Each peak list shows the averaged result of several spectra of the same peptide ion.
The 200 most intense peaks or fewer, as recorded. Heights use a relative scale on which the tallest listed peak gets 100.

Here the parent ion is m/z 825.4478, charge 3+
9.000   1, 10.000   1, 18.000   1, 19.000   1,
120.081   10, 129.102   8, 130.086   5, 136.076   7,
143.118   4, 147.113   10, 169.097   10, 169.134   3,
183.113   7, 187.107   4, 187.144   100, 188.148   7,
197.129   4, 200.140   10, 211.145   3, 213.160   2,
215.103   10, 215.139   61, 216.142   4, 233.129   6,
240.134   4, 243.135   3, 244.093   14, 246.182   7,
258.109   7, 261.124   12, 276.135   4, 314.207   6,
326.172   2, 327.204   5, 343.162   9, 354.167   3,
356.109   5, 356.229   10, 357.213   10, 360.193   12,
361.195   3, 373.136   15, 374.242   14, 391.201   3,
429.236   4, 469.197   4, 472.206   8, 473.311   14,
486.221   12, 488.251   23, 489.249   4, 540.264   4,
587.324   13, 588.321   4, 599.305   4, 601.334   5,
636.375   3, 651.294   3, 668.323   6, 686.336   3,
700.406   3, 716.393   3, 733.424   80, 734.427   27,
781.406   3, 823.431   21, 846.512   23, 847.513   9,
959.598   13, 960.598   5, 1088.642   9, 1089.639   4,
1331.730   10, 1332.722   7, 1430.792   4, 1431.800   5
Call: ANPDYLRTIVDQELLPYVQVK
Reliability: very high, 99%
Next best: none
Modified residues: none | Molecular formula: C113H180N28O34 | Share of listed intensity explained: 53% | From protein: Intermembrane phospholipid transport system binding protein MlaC (mlaC, P0ADV7) | Location: 51-71 | Taxon: Escherichia coli
Annotated peaks: 129.102 = y1-H2O; 130.086 = y1-NH3; 136.076 = immonium Y; 147.113 = y1; 246.182 = y2; 314.207 = int. TIV; 327.204 = int. VQV; 343.162 = int. VDQ; 356.229 = y3-H2O; 357.213 = y3-NH3; 360.193 = int. PYV; 361.195 = int. PYV 13C; 373.136 = int. DQE; 374.242 = y3; 391.201 = int. YVQ; 429.236 = int. TIVD; 472.206 = int. VDQE; 473.311 = y4; 486.221 = int. DQEL; 488.251 = int. PYVQ; 489.249 = int. PYVQ 13C; 587.324 = int. PYVQV; 588.321 = int. PYVQV 13C; 636.375 = y5; 733.424 = y6; 734.427 = y6 13C; 846.512 = y7; 847.513 = y7 13C; 959.598 = y8; 960.598 = y8 13C; 1088.642 = y9; 1089.639 = y9 13C; 1331.730 = y11; 1332.722 = y11 13C; 1430.792 = y12; 1431.800 = y12 13C

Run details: Biological source: Escherichia coli. MS2 fragmentation method: HCD.